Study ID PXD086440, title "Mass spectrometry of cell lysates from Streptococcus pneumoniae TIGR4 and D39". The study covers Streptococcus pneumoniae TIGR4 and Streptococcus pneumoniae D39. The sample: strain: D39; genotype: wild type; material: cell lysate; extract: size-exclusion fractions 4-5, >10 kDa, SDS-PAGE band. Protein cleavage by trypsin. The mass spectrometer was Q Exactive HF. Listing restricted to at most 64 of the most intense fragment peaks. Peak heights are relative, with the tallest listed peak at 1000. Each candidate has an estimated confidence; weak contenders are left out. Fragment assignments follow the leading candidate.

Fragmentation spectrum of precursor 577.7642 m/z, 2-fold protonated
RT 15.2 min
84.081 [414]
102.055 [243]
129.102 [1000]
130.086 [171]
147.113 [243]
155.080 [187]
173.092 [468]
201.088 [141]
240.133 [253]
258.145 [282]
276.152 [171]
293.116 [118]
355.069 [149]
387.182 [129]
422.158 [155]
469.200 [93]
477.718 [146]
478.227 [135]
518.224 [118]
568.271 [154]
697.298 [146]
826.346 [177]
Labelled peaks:
- y(1), 147.113
- y(2), 276.152
- y(4), 568.271
- y(5), 697.298
- y(6), 826.346
- y(7)^2, 477.718
- b(2), 201.088
- y(1)-H2O, 129.102
- y(1)-NH3, 130.086
- y(2)-H2O, 258.145
- y(3)-H2O, 387.182
- a(2), 173.092
- internal EEY, 422.158
- immonium K-NH3, 84.081
- immonium E, 102.055
Peptide: AEKEEYEEK, probability 0.99
Modifications: none; Chemical formula: C49H75N11O21; Calculated monoisotopic mass: 1153.5139 Da; Error: -0.0 ppm; Backbone bonds with an ion: 6 of 8; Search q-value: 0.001; From protein: Peptide chain release factor 1 (prfA, Q04KR4); Residues: 89-97; Taxon: Streptococcus pneumoniae